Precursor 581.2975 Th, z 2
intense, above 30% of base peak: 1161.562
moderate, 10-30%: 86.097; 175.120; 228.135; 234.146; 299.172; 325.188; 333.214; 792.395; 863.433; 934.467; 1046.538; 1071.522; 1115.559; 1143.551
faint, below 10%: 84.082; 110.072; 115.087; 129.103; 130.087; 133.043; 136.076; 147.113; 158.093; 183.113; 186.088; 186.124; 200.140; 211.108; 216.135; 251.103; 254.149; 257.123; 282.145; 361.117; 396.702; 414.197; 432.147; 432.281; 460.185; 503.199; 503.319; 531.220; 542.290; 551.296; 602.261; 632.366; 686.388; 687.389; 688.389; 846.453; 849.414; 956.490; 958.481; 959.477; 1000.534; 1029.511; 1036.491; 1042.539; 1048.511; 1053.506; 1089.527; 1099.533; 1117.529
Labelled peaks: b2+ (228.135); L/I immonium (86.097); y7+ (792.395); y9+ (934.467); b3+ (299.172); y8+ (863.433); y2+ (234.146); y3+ (333.214); b2-NH3+ (211.108); y1-H2O+ (129.103); AC[Carbamidomethyl]E internal (361.117); y1+ (147.113); y6+ (632.366); C[Carbamidomethyl]EAV internal (460.185); y5+ (503.319); a2+ (200.140); y10+ (1048.511); y4+ (432.281); K-NH3 immonium (84.082); y1-NH3+ (130.087); b3-NH3+ (282.145); y7++ (396.702); y2-H2O+ (216.135); C(cam) immonium (133.043); NAA internal (257.123)
Peptide call: LNAAC[Carbamidomethyl]EAVVSK
P(correct): 99%
Competing matches: n/a
Modifications: carbamidomethylation on C5; Elemental formula: C48H84N14O17S; Calculated monoisotopic mass: 1160.5860 Da; Mass error: -4.7 ppm; Source protein: V-type proton ATPase subunit C (SMACR_08457, A0A8S8ZI23); Residues: 62-72; Neutral mass: 1160.580 Da

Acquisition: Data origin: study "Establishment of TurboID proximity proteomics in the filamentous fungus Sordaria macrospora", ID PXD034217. Species of origin: Sordaria macrospora. Mycelium ground in liquid nitrogen, lysed, SDS-denatured; biotinylated proteins enriched on Strep-Tactin Sepharose, short SDS-PAGE, in-gel trypsin digest, C18 StageTips; nanoLC C18 50 cm, Q Exactive HF, HCD, label-free quantification (MaxQuant). Conditions of this sample: material: mycelium; medium: Sordaria Westergaard's medium with 50 nM biotin and 40 mg/L arginine; time: 4 days growth; treatment: biotin boost 10 µM, 30 min; extract: biotin affinity purification (Strep-Tactin). The proteins underwent trypsin digestion. The experiment used Q Exactive HF as its mass spectrometer. Processing: isotope clusters collapsed and converted to charge 1; other peaks left as measured.